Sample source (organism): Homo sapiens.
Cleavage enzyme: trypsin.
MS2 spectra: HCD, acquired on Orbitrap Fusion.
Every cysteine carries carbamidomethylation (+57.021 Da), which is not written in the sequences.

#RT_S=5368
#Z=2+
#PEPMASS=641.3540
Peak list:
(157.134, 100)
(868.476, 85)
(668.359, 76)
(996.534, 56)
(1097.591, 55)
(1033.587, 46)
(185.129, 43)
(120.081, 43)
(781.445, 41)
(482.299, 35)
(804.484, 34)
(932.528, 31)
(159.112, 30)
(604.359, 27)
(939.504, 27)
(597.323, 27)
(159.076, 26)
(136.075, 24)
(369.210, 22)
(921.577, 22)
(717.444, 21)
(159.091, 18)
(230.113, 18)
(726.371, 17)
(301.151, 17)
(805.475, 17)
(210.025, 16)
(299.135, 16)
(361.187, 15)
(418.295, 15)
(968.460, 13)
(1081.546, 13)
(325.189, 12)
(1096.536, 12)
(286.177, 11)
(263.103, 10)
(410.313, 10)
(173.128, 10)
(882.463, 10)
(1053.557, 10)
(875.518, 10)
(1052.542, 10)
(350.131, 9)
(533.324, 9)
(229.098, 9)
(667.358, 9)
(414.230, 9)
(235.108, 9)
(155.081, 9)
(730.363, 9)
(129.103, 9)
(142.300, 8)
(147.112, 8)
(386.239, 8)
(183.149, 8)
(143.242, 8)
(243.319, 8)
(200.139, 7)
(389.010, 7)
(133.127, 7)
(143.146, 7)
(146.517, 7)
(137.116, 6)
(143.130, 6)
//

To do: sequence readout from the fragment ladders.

Given a precursor m/z of 641.3540 and a charge of 2+, the neutral mass equals 1280.693 Da.

With water plus a proton (19.018) as the starting point, the y ladder from the C-terminus reads:
y? 369.210: +350.192 = a gap, not read here
y? 482.299: +113.089 = L/I
y? 597.323: +115.024 = D
y? 668.359: +71.036 = A
y? 781.445: +113.086 = L/I
y? 868.476: +87.031 = S
y? 939.504: +71.028 = A
y? 996.534: +57.030 = G
y? 1097.591: +101.057 = T
The last y ion falls 184.11 short of MH+, which corresponds to possibly A + L/I

Series: b; read from: N-terminus; start: a proton (1.007):
b2 185.129: +184.122 = possibly A + L/I
b3 286.177: +101.048 = T

Together the steps give <gap 184.122>TGASLADL<gap 350.192>, with each open stretch written as its mass. L stands for leucine or isoleucine, which have the same mass.

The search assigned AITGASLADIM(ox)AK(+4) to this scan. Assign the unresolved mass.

Gap 184.122 -> AI (184.121)
Gap 350.192 -> M(ox)AK(+4) (350.193)
The whole peptide comes to 1280.695 Da, against 1280.693 measured.

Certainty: firm, 99%
Fragment ions:
* 133.127 = y1-H2O
* 157.134 = a2
* 159.076 = int TG
* 185.129 = b2
* 230.113 = int TGA
* 286.177 = b3
* 325.189 = b4-H2O
* 369.210 = y3
* 418.295 = y4-CH4SO
* 482.299 = y4
* 533.324 = y5-CH4SO
* 597.323 = y5
* 604.359 = y6-CH4SO
* 668.359 = y6
* 717.444 = y7-CH4SO
* 781.445 = y7
* 868.476 = y8
* 875.518 = y9-CH4SO
* 939.504 = y9
* 996.534 = y10
* 1033.587 = y11-CH4SO
* 1097.591 = y11